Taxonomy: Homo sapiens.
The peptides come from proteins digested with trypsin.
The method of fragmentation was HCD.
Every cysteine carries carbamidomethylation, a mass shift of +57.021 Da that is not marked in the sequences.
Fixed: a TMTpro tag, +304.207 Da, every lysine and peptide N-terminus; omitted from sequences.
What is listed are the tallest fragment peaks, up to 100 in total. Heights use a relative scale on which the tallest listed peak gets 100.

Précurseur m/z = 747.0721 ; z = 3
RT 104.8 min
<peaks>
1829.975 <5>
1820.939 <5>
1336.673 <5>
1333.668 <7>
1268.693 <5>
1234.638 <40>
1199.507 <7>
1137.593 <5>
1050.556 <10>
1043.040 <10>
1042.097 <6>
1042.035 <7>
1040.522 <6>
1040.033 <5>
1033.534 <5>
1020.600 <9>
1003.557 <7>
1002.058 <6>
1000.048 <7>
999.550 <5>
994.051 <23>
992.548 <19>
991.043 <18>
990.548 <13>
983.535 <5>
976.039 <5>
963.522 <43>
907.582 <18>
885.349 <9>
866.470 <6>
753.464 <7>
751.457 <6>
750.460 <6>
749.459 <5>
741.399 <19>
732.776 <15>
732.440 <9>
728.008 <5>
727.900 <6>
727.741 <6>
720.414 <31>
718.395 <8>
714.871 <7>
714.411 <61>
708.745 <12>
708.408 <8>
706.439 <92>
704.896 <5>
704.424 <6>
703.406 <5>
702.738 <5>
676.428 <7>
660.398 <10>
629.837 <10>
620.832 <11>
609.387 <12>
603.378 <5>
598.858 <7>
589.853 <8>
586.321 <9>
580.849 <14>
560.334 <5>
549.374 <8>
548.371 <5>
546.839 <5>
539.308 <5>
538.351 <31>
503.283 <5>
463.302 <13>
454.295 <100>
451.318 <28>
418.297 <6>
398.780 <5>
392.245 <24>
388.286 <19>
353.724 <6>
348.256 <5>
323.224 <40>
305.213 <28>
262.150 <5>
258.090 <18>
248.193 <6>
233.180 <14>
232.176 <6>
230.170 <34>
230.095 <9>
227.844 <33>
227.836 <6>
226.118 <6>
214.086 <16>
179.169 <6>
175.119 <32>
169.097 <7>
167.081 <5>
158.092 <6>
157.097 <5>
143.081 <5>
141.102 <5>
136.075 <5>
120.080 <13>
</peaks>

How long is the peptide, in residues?
Its length is 12 residues.

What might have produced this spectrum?
1. SKT[Phospho]PSSPCPASK [0.98]

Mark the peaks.
451.318 -> y1 | 538.351 -> y2 | 609.387 -> y3 | 706.439 -> y4 | 353.724 -> y4++ | 866.470 -> y5 | 963.522 -> y6 | 1050.556 -> y7 | 1137.593 -> y8 | 1234.638 -> y9 | 392.245 -> b1 | 503.283 -> b3++ | 1033.534 -> y7-NH3 | 907.582 -> b3-H3PO4 | 454.295 -> b3-H3PO4++ | 586.321 -> b5-H2O++ | 589.853 -> b6-H3PO4++ | 629.837 -> b6-H2O++ | 718.395 -> b8-H3PO4++ | 714.411 -> prec-H3PO4+++ | 741.399 -> prec-NH3+++ | 141.102 -> int PA-CO | 169.097 -> int PA | 230.095 -> int PC-CO | 258.090 -> int PC | 305.213 -> intact tag

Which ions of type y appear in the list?
y1, y2, y3, y4, y5, y6, y7, y8 and y9.

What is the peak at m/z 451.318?
m/z 451.318 = y1; the last residue (K), charge 1+.

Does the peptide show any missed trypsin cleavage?
n = 1; after K2.